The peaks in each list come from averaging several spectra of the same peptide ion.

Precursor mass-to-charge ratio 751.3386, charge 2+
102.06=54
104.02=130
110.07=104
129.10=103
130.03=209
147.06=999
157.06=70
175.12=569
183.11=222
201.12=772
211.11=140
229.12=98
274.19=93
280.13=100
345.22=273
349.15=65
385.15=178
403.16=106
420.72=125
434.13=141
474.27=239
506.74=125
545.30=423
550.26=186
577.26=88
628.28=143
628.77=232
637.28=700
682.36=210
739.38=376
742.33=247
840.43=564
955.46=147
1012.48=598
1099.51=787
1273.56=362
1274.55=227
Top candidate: EVC(+71.04)SGDTGHAEAVR, secure
Monoisotopic mass: 1500.6627 Da | Share of listed intensity explained: 81% | Bond coverage: 12 of 13 | Protein: Peptide methionine sulfoxide reductase MsrA (msrA, P0A744) | Location: 85-98 | Protein's organism: Escherichia coli | Order taken from the database: E1-V2
Fragment matches:
  1099.51 y11
  201.12 a2
  637.28 y12²⁺
  1012.48 y10
  175.12 y1
  840.43 y8
  545.30 y5
  739.38 y7
  1273.56 y12
  345.22 y3
  742.33 parent-H2O²⁺
  474.27 y4
  628.77 y12-NH3²⁺
  1274.55 y12 M+1
  682.36 y6
  550.26 y11²⁺
  385.15 b3-H2O
  955.46 y9
  628.28 y12-H2O²⁺
  434.13 int(C(+71.04)SGD)
  211.11 b2-H2O
  420.72 y8²⁺
  506.74 y10²⁺
  403.16 b3
  110.07 Imm-H
  229.12 b2
  274.19 y2
  102.06 a1

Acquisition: Taxonomy: Escherichia coli. The experiment used HCD for fragmentation.